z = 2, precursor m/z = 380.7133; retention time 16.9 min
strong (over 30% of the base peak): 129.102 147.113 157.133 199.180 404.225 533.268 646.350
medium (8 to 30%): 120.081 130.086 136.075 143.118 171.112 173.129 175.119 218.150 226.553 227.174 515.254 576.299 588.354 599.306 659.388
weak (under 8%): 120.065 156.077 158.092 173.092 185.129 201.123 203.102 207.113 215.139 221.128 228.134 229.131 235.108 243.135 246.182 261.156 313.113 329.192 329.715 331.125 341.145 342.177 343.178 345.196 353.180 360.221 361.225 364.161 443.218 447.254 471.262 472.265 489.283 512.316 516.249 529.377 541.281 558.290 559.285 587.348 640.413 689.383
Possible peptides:
1. ALENSVK - 99%
Formula: C32H57N9O12
Monoisotopic mass: 759.4127 Da
Mass error: -0.8 ppm
Intensity explained: 24%
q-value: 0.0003
Order not shown by the fragments: N4-S5
Peak labels:
147.113	y1
246.182	y2
447.254	y4
576.299	y5
689.383	y6
345.196	y6++
185.129	b2
129.102	y1-H2O
130.086	y1-NH3
558.290	y5-H2O
157.133	a2

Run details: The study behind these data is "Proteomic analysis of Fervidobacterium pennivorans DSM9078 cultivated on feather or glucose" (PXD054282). The sample was taken from Fervidobacterium pennivorans DSM 9078. The sample: strain: DSM 9078; genome: CP003260. Proteolysis: trypsin. Instrument of acquisition: Orbitrap Exploris 480.